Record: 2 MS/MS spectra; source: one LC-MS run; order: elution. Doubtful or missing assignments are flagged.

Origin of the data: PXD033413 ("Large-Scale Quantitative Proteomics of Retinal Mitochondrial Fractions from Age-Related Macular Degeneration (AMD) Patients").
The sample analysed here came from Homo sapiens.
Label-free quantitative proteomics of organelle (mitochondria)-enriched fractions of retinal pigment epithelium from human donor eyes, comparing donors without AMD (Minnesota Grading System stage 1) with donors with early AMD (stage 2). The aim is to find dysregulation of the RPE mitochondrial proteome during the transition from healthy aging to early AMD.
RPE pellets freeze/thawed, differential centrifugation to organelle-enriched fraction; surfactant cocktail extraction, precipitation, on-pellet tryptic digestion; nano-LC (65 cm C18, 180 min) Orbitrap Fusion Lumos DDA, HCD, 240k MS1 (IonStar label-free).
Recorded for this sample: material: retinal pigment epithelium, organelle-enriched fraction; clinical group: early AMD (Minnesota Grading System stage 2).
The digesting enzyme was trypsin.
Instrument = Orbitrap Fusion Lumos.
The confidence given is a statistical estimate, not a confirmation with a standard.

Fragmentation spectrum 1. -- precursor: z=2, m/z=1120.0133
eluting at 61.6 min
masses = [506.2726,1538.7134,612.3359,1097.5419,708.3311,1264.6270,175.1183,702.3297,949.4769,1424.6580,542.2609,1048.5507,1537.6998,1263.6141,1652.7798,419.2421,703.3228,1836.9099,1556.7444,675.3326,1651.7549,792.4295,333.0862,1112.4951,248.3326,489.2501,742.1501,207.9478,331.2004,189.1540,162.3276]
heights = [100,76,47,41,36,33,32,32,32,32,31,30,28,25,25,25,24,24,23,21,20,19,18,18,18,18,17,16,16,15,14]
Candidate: KC(cam)NGGAINC(cam)TN(deam)VQISDSPFR, 0.85 / KC(cam)N(deam)GGAINC(cam)TNVQISDSPFR, 0.10
Molecular formula: C91H147N29O33S2 | Theoretical neutral mass: 2238.0158 Da | Precursor mass error: -1.7 ppm | Cleavages seen: 10 of 19 | Organism: Homo sapiens
Peak assignments, assuming the first:
175.1183 y1
419.2421 y3
489.2501 y4-NH3
506.2726 y4
708.3311 y6
949.4769 y8
1048.5507 y9
1264.6270 y11
1424.6580 y12
1538.7134 y13
1651.7549 y14

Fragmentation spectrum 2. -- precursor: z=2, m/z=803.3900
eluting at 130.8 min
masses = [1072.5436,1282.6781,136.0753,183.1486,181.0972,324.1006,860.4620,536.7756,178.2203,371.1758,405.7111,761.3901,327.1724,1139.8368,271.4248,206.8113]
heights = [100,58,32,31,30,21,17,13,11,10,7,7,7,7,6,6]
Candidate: YC(cam)PIPDVLC(cam)E(me)LGR, 0.25 / YC(cam)PIPDVLC(cam)ELGR(me), 0.10
Peak assignments, assuming the first:
136.0753 Imm-Y
324.1006 b2
371.1758 int C(cam)PI
536.7756 y9++
761.3901 y6
860.4620 y7
1072.5436 y9
1282.6781 y11